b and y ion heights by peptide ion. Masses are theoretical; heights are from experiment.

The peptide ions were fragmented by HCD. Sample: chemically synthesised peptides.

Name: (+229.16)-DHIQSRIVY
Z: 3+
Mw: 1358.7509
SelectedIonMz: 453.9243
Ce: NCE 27
productMz: [182.081, 241.632, 298.174, 345.197, 362.203, 405.719, 439.758, 482.256, 483.770, 540.312, 589.846, 595.340, 637.367, 765.425, 878.509]
rel_int: [220, 170, 50, 120, 110, 20, 40, 999, 140, 200, 270, 100, 370, 819, 80]
annotation: ["y1", "b2++", "b3++", "b1", "b4++", "b5++", "y7++", "b2", "b6++", "b7++", "b8++", "b3", "y5", "y6", "y7"]

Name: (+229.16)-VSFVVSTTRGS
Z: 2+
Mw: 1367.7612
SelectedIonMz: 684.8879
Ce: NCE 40
productMz: [106.050, 163.071, 319.172, 329.239, 416.271, 420.220, 521.268, 563.339, 603.856, 608.300, 632.367, 662.407, 707.368, 761.476, 806.437, 848.508, 949.556, 953.505, 1040.537, 1050.603]
rel_int: [40, 40, 110, 639, 410, 110, 100, 749, 140, 140, 60, 999, 190, 440, 150, 200, 50, 210, 519, 30]
annotation: ["y1", "y2", "y3", "b1", "b2", "y4", "y5", "b3", "b9++", "y6", "b10++", "b4", "y7", "b5", "y8", "b6", "b7", "y9", "y10", "b8"]

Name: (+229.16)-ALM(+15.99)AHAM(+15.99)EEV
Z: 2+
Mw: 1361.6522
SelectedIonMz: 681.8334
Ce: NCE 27
productMz: [301.207, 376.171, 385.215, 414.291, 420.734, 494.251, 523.207, 558.773, 561.327, 594.244, 623.294, 632.364, 731.303, 769.423, 802.340, 840.460]
rel_int: [10, 20, 90, 20, 130, 370, 80, 410, 40, 60, 999, 30, 30, 180, 30, 100]
annotation: ["b1", "y3", "b5++", "b2", "b6++", "b7++", "y4", "b8++", "b3", "y5", "b9++", "b4", "y6", "b5", "y7", "b6"]

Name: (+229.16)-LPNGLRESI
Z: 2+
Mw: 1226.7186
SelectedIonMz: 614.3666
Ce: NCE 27
productMz: [132.102, 219.134, 343.254, 348.177, 440.782, 443.243, 504.278, 505.303, 548.819, 554.350, 611.371, 674.383, 724.456, 885.479]
rel_int: [20, 60, 999, 10, 160, 30, 20, 130, 100, 30, 50, 80, 80, 679]
annotation: ["y1", "y2", "b1", "y3", "b6++", "y8++", "y4", "b7++", "b8++", "b3", "b4", "y6", "b5", "y8"]

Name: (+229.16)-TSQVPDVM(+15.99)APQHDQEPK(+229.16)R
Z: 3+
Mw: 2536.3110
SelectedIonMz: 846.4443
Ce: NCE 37
productMz: [175.119, 315.218, 331.218, 418.250, 443.769, 501.283, 546.308, 569.812, 629.430, 633.841, 645.377, 682.368, 717.886, 791.404, 840.938, 857.457, 886.531, 946.978, 956.525, 996.512, 1001.558, 1103.560, 1138.617, 1174.598, 1182.107, 1266.675, 1363.728, 1434.765]
rel_int: [213, 149, 170, 149, 489, 42, 808, 149, 298, 21, 999, 638, 213, 42, 85, 617, 276, 149, 191, 42, 170, 64, 170, 85, 42, 42, 361, 85]
annotation: ["y1", "y3++", "b1", "b2", "y5++", "y6++", "b3", "y7++", "y3", "y8++", "b4", "y9++", "y10++", "y11++", "y12++", "b6", "y5", "y14++", "b7", "y15++", "y6", "b8", "y7", "b9", "b17++", "y8", "y9", "y10"]

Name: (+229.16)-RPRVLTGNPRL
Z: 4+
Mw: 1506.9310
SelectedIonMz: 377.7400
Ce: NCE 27
productMz: [132.102, 193.132, 193.639, 213.813, 246.836, 284.531, 288.203, 318.213, 337.220, 375.235, 385.256, 483.324, 499.299, 505.327, 556.320, 561.841, 562.349]
rel_int: [48, 238, 190, 48, 48, 95, 48, 143, 190, 951, 999, 95, 95, 619, 190, 190, 380]
annotation: ["y1", "y3++", "b1++", "b3+++", "b4+++", "b5+++", "y2", "b6+++", "b7+++", "b8+++", "y3", "b2", "y4", "b7++", "y5", "y10++", "b8++"]

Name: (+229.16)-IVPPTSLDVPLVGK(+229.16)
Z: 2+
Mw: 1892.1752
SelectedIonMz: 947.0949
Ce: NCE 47
productMz: [343.254, 376.276, 433.297, 442.323, 532.366, 645.450, 742.502, 841.571]
rel_int: [999, 110, 250, 270, 110, 20, 160, 20]
annotation: ["b1", "y1", "y2", "b2", "y3", "y4", "y5", "y6"]

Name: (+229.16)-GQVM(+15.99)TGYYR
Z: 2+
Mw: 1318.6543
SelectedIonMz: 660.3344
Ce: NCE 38
productMz: [175.119, 287.192, 415.250, 514.319, 558.267, 659.315]
rel_int: [999, 400, 599, 599, 599, 200]
annotation: ["y1", "b1", "b2", "b3", "y4", "y5"]

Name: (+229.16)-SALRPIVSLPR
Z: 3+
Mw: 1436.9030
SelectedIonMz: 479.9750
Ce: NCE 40
productMz: [175.119, 272.172, 317.202, 329.216, 377.742, 385.256, 388.239, 391.250, 434.284, 472.288, 483.819, 501.323, 525.843, 527.335, 571.356, 583.877, 632.403, 657.424, 684.440, 781.493, 1053.662]
rel_int: [579, 340, 180, 280, 40, 80, 689, 20, 120, 460, 120, 420, 40, 519, 609, 110, 100, 40, 220, 999, 80]
annotation: ["y1", "y2", "b1", "b4++", "b5++", "y3", "b2", "y7++", "b6++", "y4", "b7++", "b3", "y9++", "b8++", "y5", "b9++", "b10++", "b4", "y6", "y7", "b8"]

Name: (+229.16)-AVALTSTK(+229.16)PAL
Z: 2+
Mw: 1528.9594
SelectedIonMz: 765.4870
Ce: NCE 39
productMz: [203.139, 300.192, 301.207, 400.276, 471.313, 584.397, 615.387, 615.895, 657.450, 664.421, 685.445, 699.940, 758.497, 772.477, 845.529, 873.524, 946.577, 1059.661, 1130.698, 1229.767, 1230.782]
rel_int: [20, 140, 879, 739, 749, 420, 50, 999, 240, 50, 250, 190, 110, 110, 200, 80, 210, 130, 170, 80, 70]
annotation: ["y2", "y3", "b1", "b2", "b3", "b4", "y10++", "b8++", "y4", "b9++", "b5", "b10++", "y5", "b6", "y6", "b7", "y7", "y8", "y9", "y10", "b8"]

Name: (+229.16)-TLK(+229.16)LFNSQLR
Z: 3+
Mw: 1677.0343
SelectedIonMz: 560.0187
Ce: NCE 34
productMz: [175.119, 401.284, 457.826, 531.360, 588.381, 695.927, 752.469]
rel_int: [999, 500, 500, 500, 999, 999, 500]
annotation: ["y1", "b3++", "b4++", "b5++", "b6++", "b8++", "b9++"]

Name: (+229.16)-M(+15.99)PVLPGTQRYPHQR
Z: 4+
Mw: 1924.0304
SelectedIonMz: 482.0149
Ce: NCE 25
productMz: [377.206, 413.883, 451.578, 543.284, 571.794, 573.327, 620.321, 676.863, 686.411]
rel_int: [100, 300, 10, 20, 80, 170, 999, 180, 100]
annotation: ["b1", "y10+++", "y11+++", "y8++", "y9++", "b3", "y10++", "y11++", "b4"]

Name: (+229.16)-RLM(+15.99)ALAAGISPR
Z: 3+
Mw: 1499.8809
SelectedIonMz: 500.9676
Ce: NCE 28
productMz: [175.119, 193.639, 250.181, 272.172, 300.677, 323.699, 359.204, 415.760, 451.278, 472.288, 486.797, 515.307, 529.309, 571.849, 600.346, 615.366, 671.383, 784.468, 855.505]
rel_int: [320, 90, 40, 220, 80, 110, 400, 270, 320, 170, 290, 529, 999, 300, 799, 490, 689, 170, 80]
annotation: ["y1", "b1++", "b2++", "y2", "y6++", "b3++", "y3", "b5++", "b6++", "y4", "b7++", "b8++", "y5", "b9++", "y6", "b10++", "y7", "y8", "y9"]